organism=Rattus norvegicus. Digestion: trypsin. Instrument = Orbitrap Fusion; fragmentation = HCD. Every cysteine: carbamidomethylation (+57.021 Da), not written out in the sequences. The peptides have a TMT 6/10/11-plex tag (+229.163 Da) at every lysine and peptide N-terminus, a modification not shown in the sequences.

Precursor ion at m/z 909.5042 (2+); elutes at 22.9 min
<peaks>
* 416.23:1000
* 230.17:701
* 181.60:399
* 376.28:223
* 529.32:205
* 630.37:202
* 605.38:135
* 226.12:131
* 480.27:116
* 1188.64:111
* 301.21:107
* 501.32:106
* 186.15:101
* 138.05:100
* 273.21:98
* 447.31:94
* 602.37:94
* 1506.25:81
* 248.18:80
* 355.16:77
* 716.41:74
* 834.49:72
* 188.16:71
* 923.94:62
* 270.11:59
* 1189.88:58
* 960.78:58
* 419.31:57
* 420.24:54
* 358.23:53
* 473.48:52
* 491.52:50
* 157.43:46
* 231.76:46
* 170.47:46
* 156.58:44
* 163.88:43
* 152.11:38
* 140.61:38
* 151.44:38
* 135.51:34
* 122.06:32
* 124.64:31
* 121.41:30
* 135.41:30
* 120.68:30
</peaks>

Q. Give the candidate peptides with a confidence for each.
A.
1. ADLTPQETQGTAK, 0.99

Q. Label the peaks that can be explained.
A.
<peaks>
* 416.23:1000 b2
* 230.17:701 cleaved tag
* 181.60:399 ?
* 376.28:223 y1
* 529.32:205 b3
* 630.37:202 b4
* 605.38:135 y4
* 226.12:131 PQ internal
* 480.27:116 ?
* 1188.64:111 y9
* 301.21:107 b1
* 501.32:106 a3
* 186.15:101 ?
* 138.05:100 ?
* 273.21:98 a1
* 447.31:94 y2
* 602.37:94 a4
* 1506.25:81 ?
* 248.18:80 ?
* 355.16:77 PQE internal
* 716.41:74 y5-NH3
* 834.49:72 y6
* 188.16:71 ?
* 923.94:62 ?
* 270.11:59 ?
* 1189.88:58 ?
* 960.78:58 ?
* 419.31:57 ?
* 420.24:54 ?
* 358.23:53 ?
* 473.48:52 ?
* 491.52:50 ?
* 157.43:46 ?
* 231.76:46 ?
* 170.47:46 ?
* 156.58:44 ?
* 163.88:43 ?
* 152.11:38 ?
* 140.61:38 ?
* 151.44:38 ?
* 135.51:34 ?
* 122.06:32 ?
* 124.64:31 ?
* 121.41:30 ?
* 135.41:30 ?
* 120.68:30 ?
</peaks>

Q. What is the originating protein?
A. Breast carcinoma-amplified sequence 1 homolog (Bcas1, Q3ZB98), residues 326 to 338.

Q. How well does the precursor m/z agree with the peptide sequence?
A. Compared with the calculated m/z (909.5041), the error amounts to +0.1 ppm.

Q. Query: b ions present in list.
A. b1, b2, b3 and b4.